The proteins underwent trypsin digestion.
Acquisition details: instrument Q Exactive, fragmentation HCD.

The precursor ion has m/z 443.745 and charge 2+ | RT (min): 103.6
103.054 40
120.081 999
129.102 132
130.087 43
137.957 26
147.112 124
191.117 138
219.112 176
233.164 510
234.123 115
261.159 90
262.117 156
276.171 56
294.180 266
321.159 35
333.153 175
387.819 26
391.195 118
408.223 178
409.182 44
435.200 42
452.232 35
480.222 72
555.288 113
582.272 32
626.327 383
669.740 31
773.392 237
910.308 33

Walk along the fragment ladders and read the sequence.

Converting the precursor at m/z 443.745 (2+) to neutral mass gives 885.475 Da.

The y series is read from the C-terminus and starts from water plus a proton (19.018):
y1 147.112: +128.094 = K
y2 294.180: +147.068 = F
y3 408.223: +114.043 = N
y4 555.288: +147.065 = F
y5 626.327: +71.039 = A
y6 773.392: +147.065 = F
Delta mass, final y ion to intact peptide (MH+): 113.09 = L/I

IFAFNFK matches; calculated mass 885.475 Da. The ladders do not distinguish L from I.

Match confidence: confident, 99%
Fragment ions:
147.112: y1
294.180: y2
408.223: y3
555.288: y4
626.327: y5
773.392: y6
261.159: b2
129.102: y1-H2O
130.087: y1-NH3
276.171: y2-H2O
391.195: y3-NH3
233.164: a2
191.117: FA-CO internal
219.112: FA internal
234.123: FN-CO internal
262.117: FN internal
333.153: AFN internal
409.182: FNF internal
480.222: FAFN internal
120.081: immonium F